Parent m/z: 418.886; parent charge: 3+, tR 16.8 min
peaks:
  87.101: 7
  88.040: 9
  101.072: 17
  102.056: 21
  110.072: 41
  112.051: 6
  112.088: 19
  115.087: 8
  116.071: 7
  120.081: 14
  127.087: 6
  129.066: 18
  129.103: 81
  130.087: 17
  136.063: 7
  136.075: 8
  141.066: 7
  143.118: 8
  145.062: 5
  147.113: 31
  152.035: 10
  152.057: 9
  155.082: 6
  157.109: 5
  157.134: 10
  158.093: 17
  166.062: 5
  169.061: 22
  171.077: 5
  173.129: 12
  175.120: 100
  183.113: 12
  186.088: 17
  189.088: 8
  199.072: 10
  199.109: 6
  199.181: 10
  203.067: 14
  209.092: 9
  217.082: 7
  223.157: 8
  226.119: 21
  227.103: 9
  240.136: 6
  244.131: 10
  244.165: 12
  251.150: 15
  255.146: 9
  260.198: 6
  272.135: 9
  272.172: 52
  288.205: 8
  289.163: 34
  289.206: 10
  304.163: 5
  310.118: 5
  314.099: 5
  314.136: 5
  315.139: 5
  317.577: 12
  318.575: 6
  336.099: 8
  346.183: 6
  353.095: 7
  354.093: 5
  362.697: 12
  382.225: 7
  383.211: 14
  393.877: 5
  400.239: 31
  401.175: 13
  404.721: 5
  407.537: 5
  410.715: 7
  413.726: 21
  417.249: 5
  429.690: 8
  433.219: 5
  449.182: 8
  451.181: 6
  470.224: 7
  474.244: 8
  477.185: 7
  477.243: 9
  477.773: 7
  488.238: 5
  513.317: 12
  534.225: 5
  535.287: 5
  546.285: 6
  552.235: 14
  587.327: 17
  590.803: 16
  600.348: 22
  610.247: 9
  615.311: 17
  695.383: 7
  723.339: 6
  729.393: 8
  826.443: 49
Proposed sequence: GQDKPESLQPR (confidence 0.99)
Elemental formula: C52H87N17O19; Monoisotopic mass: 1253.6364 Da; Cleavages seen: 8 of 10; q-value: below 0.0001; Protein's organism: Homo sapiens; Observed mass: 1253.636 Da
Marked peaks:
88.040 → immonium D
101.072 → immonium Q
102.056 → immonium E
112.088 → immonium R-NH3
157.109 → y1-H2O
158.093 → a2
169.061 → b2-NH3
175.120 → y1
186.088 → b2
255.146 → y2-NH3
272.172 → y2
314.136 → internal PES
404.721 → y7-H2O^2+
413.726 → y7^2+
470.224 → internal DKPE
477.773 → y8^2+
513.317 → y4
535.287 → y9^2+
590.803 → y10-NH3^2+
600.348 → y5
729.393 → y6
826.443 → y7

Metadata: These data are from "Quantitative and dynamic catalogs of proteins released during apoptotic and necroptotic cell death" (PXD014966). The sample derives from Homo sapiens. Experimental condition: treatment: vehicle (DMSO); time: 7 h; method: label-free. Protease for the digest: trypsin. Fragmentation was done with HCD.